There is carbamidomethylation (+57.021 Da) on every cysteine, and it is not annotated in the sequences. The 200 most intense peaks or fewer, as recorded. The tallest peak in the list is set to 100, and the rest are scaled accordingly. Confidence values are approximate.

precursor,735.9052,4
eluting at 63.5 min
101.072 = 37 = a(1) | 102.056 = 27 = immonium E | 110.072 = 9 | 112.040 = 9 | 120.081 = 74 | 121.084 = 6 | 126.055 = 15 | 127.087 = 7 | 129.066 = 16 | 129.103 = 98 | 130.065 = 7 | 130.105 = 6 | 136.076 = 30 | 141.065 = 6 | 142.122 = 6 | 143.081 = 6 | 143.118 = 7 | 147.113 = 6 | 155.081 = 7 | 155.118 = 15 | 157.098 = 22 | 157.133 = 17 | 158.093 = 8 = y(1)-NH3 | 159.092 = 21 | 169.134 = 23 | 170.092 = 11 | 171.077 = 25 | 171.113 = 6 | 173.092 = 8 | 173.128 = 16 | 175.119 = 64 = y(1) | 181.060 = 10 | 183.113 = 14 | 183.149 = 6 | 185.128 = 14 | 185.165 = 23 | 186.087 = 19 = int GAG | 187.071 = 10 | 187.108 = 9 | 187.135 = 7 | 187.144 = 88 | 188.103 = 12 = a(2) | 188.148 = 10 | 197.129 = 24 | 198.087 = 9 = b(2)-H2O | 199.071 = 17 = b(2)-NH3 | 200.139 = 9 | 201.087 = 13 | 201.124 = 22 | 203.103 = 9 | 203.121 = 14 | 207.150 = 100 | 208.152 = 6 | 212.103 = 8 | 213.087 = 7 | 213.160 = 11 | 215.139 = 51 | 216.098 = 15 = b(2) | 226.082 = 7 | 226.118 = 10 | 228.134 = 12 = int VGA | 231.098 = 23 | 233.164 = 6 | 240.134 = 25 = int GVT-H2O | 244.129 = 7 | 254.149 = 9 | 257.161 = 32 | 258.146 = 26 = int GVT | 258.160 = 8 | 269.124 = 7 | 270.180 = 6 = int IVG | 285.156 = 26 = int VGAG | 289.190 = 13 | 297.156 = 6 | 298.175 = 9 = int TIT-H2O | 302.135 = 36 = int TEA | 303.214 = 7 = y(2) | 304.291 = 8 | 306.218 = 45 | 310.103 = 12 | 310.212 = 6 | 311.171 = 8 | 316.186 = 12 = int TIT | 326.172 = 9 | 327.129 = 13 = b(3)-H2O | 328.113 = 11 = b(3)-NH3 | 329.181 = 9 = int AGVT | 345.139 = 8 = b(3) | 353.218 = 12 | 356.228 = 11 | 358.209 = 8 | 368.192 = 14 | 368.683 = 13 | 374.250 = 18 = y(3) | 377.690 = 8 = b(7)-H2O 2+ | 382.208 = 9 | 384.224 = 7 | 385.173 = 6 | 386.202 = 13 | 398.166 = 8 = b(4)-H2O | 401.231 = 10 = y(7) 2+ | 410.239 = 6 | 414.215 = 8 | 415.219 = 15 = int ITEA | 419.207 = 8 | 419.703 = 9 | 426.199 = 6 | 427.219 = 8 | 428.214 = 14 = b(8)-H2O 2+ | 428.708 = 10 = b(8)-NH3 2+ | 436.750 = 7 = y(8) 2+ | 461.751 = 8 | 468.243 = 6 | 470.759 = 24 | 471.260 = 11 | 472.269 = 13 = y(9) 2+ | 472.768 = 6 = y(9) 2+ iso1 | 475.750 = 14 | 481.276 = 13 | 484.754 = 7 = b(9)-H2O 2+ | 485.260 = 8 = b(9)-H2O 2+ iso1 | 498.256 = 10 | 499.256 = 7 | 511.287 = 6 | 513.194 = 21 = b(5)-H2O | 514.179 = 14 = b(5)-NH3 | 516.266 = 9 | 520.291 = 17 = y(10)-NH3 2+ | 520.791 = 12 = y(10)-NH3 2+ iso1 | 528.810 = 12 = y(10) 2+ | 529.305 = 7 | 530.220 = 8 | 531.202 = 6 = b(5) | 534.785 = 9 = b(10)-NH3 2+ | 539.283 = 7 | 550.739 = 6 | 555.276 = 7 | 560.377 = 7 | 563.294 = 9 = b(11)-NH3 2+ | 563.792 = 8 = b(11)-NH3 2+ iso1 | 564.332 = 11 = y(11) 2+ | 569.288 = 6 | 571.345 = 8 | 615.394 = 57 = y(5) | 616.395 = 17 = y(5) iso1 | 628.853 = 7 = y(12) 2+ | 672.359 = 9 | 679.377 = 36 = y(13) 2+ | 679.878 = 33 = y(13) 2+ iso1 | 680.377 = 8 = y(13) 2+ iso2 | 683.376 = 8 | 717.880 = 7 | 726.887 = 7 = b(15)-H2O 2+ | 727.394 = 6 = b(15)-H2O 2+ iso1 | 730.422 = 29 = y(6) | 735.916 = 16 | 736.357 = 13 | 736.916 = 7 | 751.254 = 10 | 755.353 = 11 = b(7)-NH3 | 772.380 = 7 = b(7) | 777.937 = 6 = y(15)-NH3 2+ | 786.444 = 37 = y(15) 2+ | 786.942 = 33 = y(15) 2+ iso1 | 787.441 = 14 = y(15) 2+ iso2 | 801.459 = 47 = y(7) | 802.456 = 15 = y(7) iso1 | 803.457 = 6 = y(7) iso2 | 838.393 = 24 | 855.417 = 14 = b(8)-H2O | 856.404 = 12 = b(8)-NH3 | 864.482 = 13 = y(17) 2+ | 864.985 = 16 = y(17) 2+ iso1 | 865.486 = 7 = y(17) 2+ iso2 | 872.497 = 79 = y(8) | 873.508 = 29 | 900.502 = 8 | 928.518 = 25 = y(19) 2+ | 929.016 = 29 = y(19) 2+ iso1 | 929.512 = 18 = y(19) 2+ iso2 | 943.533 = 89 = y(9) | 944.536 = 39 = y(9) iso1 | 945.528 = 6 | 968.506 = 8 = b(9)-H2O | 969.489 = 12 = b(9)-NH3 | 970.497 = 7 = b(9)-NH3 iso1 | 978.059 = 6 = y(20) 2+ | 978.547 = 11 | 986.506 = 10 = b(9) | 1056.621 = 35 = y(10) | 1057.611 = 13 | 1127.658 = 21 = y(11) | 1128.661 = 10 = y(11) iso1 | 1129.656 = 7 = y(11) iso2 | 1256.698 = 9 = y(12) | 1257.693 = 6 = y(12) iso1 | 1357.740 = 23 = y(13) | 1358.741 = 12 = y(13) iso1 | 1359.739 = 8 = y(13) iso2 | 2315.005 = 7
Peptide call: QSEADKLTIVGAGVTITEALAAADQLAKR - 0.99
Formula: C126H218N36O44
Calculated mass: 2939.5928 Da
Explained intensity: 49%
Bonds covered: 20 of 28
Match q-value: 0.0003
Precursor neutral mass: 2939.592 Da

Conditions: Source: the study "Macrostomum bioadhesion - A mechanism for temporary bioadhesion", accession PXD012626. The biological material was derived from Macrostomum lignano. Recorded for this sample: strain: DV1. Cleavage enzyme: trypsin. Note that the data were acquired on Q Exactive with HCD fragmentation.